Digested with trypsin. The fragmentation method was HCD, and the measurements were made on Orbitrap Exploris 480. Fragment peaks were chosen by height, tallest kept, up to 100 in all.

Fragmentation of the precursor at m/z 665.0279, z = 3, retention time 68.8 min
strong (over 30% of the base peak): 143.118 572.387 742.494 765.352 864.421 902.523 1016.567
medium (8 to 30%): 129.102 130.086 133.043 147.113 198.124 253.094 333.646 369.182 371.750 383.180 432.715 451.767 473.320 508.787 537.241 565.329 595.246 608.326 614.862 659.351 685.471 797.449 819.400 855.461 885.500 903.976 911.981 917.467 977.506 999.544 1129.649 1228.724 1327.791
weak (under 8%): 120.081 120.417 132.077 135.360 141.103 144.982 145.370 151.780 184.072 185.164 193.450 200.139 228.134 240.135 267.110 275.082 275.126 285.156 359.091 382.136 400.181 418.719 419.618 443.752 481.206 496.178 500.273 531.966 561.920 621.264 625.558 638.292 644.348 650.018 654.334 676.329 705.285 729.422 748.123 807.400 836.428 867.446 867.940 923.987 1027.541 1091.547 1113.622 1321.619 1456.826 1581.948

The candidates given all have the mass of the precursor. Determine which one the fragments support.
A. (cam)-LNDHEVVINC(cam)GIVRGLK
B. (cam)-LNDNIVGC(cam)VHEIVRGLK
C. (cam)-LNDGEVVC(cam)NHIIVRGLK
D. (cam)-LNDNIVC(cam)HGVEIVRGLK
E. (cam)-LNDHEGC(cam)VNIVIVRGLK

Pick A, (cam)-LNDHEVVINC(cam)GIVRGLK.

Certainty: high
Interpreted peaks:
y1-H2O 129.102
y1-NH3 130.086
Imm-C(cam) 133.043
a1 143.118
y1 147.113
internal IN-CO 200.139
internal IN 228.134
internal DH 253.094
internal HE 267.110
internal NC(cam) 275.082
b2 285.156
b5^2 333.646
y7^2 371.750
internal DHE 382.136
b6^2 383.180
b3 400.181
b7^2 432.715
y8^2 451.767
y4 473.320
internal DHEV 481.206
internal NDHE 496.178
y9-NH3^2 500.273
y9^2 508.787
y14^3 531.966
b4 537.241
y10^2 565.329
y5 572.387
y16^3 608.326
y11^2 614.862
parent-NH3^3 659.351
y6 685.471
y7 742.494
b6 765.352
y14^2 797.449
a7 836.428
b7 864.421
b15^2 867.446
y8-NH3 885.500
y8 902.523
y16^2 911.981
b16^2 923.987
b8 977.506
y9-NH3 999.544
y9 1016.567
b9 1091.547
y10 1129.649
y11 1228.724
y12 1327.791
y13 1456.826